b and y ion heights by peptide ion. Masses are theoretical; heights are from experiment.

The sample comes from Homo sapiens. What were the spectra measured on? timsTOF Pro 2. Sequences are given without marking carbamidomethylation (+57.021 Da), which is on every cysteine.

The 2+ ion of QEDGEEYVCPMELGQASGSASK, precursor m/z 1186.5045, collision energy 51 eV
392.214 <82> y4
430.157 <53> b4
449.235 <100> y5
536.267 <53> y6
559.199 <66> b5
607.305 <43> y7
688.242 <60> b6
735.363 <62> y8
792.385 <75> y9
851.305 <87> b7
905.469 <24> y10
950.374 <71> b8
1110.404 <66> b9
1262.604 <36> y13
1422.635 <35> y14
1521.704 <29> y15

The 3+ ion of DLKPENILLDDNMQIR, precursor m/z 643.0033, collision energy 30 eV
416.262 <78> y3
454.266 <49> b4
502.745 <71> y8 2+
547.302 <65> y4
583.309 <27> b5
661.345 <29> y5
697.352 <100> b6
776.372 <42> y6
810.436 <72> b7
891.399 <63> y7
906.488 <17> y15 2+
923.520 <34> b8
1004.483 <66> y8
1117.567 <19> y9
1570.789 <5> y13

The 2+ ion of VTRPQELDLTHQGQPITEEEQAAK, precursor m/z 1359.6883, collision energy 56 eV
546.288 <65> y5
675.331 <47> y6
711.378 <87> b6
804.373 <53> y7
939.489 <100> b8
1052.573 <78> b9
1115.558 <34> y10
1243.616 <91> y11

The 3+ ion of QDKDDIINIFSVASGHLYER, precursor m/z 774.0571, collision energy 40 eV
304.162 <14> y2
431.214 <21> y7 2+
466.733 <8> y8 2+
467.225 <26> y3
471.730 <24> b8 2+
487.215 <23> b4
528.272 <29> b9 2+
559.783 <56> y10 2+
580.309 <28> y4
602.242 <15> b5
633.317 <18> y11 2+
645.322 <22> b11 2+
689.859 <40> y12 2+
715.326 <41> b6
717.368 <36> y5
730.375 <17> b13 2+
746.881 <20> y13 2+
773.891 <6> b14 2+
774.389 <51> y6
828.410 <13> b7
859.965 <13> y15 2+
861.421 <76> y7
870.931 <16> b16 2+
932.458 <100> y8
942.453 <21> b8
1031.527 <20> y9
1039.039 <48> y18 2+
1055.537 <11> b9
1118.559 <38> y10
1265.627 <19> y11
1289.637 <14> b11
1492.754 <10> y13

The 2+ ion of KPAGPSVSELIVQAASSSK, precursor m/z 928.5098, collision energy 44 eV
408.209 <56> y4
479.246 <38> y5
538.298 <49> b6
550.283 <50> y6
637.367 <100> b7
678.342 <94> y7
777.410 <65> y8
890.494 <38> y9
966.525 <93> b10
1219.653 <25> y12
1306.737 <20> b13

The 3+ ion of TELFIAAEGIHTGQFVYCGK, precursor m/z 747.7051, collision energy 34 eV
231.098 <69> b2
344.182 <100> b3
364.165 <36> y3
491.250 <57> b4
527.228 <35> y4
598.779 <61> y10 2+
604.334 <29> b5
683.832 <49> y12 2+
773.365 <10> y6
783.872 <60> y14 2+
819.391 <52> y15 2+
857.944 <25> b16 2+
875.933 <59> y16 2+
949.467 <62> y17 2+
958.445 <25> y8
1006.009 <40> y18 2+
1059.493 <31> y9
1196.552 <37> y10

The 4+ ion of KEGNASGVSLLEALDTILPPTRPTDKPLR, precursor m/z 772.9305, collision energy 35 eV
385.256 <5> y3
413.743 <10> y7 2+
415.704 <12> b9 2+
429.209 <8> b4
472.246 <17> b10 2+
500.246 <7> b5
513.351 <35> y4
528.788 <14> b11 2+
542.317 <5> y9 2+
587.278 <10> b6
590.844 <11> y10 2+
593.309 <40> b12 2+
628.378 <11> y5
628.828 <39> b13 2+
639.370 <100> y11 2+
644.300 <14> b7
685.370 <32> b14 2+
695.912 <48> y12 2+
742.883 <11> b15 2+
743.368 <11> b8
752.454 <38> y13 2+
793.407 <17> b16 2+
802.978 <44> y14 2+
826.478 <6> y7
830.400 <19> b9
849.949 <3> b17 2+
860.491 <43> y15 2+
906.491 <9> b18 2+
917.033 <34> y16 2+
943.484 <25> b10
952.552 <15> y17 2+
1017.073 <29> y18 2+
1056.568 <22> b11
1073.615 <22> y19 2+
1130.157 <10> y20 2+
1173.673 <3> y21 2+
1180.680 <11> y10
1185.611 <10> b12
1256.648 <5> b13
1277.732 <6> y11
1369.732 <1> b14
1484.759 <3> b15

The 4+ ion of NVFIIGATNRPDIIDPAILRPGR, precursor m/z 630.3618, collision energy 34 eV
329.193 <11> y3
361.187 <13> b3
440.280 <100> y8 2+
474.271 <13> b4
554.335 <22> y10 2+
587.355 <7> b5
610.877 <19> y11 2+
716.917 <18> y13 2+
782.500 <14> y7
851.989 <14> y15 2+
879.552 <11> y8
966.542 <11> y18 2+
1023.084 <19> y19 2+

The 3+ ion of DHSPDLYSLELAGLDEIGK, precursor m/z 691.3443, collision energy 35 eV
340.125 <37> b3
401.719 <31> y8 2+
414.680 <48> b7 2+
446.261 <35> y4
458.196 <39> b8 2+
552.205 <89> b5
561.288 <30> y5
579.259 <54> b10 2+
665.289 <74> b6
671.320 <21> b12 2+
674.372 <31> y6
731.393 <100> y7
802.430 <75> y8
828.352 <42> b7
915.384 <39> b8
915.515 <14> y9
1028.468 <25> b9
1044.557 <22> y10
1157.511 <21> b10
1270.595 <15> b11